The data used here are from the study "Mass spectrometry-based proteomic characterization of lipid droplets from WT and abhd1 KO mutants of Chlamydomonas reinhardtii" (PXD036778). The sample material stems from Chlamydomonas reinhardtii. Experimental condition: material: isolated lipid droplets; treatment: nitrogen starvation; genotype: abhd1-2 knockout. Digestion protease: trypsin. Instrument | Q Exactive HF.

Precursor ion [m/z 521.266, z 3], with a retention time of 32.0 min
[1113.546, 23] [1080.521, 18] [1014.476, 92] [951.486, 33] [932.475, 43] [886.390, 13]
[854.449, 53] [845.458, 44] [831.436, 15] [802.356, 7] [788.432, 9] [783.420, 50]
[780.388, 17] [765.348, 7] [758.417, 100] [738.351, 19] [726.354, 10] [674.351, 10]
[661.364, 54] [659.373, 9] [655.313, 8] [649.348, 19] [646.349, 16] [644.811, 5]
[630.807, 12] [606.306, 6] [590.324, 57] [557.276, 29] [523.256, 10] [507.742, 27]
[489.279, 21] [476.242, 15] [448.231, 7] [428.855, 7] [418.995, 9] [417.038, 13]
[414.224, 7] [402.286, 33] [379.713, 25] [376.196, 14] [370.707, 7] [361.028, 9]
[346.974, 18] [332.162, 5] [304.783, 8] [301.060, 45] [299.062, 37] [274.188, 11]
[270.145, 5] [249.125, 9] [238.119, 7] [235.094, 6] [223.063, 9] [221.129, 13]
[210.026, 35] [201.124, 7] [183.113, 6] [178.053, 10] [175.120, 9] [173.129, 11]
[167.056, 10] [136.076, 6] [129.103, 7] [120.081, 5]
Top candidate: VTTFVC[Carbamidomethyl]AHEDVRK
ID confidence: secure, 99%
Molecular formula: C67H108N20O21S
Explained intensity: 29%
Bonds covered: 8 of 12
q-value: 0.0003
Organism: Chlamydomonas reinhardtii
Assignments:
imm F: 120.08
y1-H2O: 129.10
a2: 173.13
b2-H2O: 183.11
b2: 201.12
y3: 402.29
y8++: 507.74
y9++: 557.28
y10++: 630.81
y5: 646.35
y6: 783.42
y7: 854.45
y8: 1014.48
y9: 1113.55